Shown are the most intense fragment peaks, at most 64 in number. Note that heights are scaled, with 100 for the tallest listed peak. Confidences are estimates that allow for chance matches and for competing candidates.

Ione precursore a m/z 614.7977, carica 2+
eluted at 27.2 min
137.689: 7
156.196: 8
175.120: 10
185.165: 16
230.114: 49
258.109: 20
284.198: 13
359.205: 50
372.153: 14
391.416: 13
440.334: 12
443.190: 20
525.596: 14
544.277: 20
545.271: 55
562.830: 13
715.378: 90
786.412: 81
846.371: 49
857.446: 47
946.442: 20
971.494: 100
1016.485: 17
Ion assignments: y1 175.120, y3 359.205, y5 545.271, y7 715.378, y8 786.412, y9 857.446, y10 971.494, b2 258.109, b3 372.153, b4 443.190, a2 230.114
Leading candidate: (+57.02)-AENAAGIGEPSR (prob. 0.60); else AE(+57.02)NAAGIGEPSR (prob. 0.10)
Neutral mass: 1227.581 Da

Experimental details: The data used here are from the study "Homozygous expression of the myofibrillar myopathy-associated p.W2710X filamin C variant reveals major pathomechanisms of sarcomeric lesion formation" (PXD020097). Material from Mus musculus was analysed. The proteins were cleaved with trypsin. The mass spectrometer used for acquisition was Q Exactive.